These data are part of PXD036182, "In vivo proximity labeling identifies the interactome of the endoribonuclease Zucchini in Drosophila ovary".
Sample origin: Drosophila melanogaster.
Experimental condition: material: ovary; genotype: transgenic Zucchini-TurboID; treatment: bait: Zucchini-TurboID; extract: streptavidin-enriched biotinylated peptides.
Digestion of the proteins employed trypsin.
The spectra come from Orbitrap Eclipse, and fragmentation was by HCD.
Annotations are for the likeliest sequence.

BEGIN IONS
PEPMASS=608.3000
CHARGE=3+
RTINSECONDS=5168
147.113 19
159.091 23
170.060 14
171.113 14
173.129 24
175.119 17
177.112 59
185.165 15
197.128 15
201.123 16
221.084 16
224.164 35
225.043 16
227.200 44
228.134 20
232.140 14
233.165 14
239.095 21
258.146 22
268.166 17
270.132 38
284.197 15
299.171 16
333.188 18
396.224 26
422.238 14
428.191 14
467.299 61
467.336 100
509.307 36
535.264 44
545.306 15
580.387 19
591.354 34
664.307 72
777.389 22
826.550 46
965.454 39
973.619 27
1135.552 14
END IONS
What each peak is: {"imm W": 159.091, "y_1": 175.119, "int. GIG": 228.134, "y_2": 232.140, "int. SLG": 258.146, "int. LGI": 284.197, "y_3": 333.188, "y_5": 535.264, "y_6": 664.307, "y_7": 777.389, "y_9": 965.454, "y_11": 1135.552}
Interpretation: SDVWSLGIGMIEMATGR
How sure: 0.99
Chemical formula: C78H127N21O25S2
Precursor error: +1.6 ppm
Cleavages seen: 8 of 16
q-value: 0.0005
Precursor neutral mass: 1821.878 Da
Order taken from the database: S1-L6, G7-I8, G9-M10, M13-A14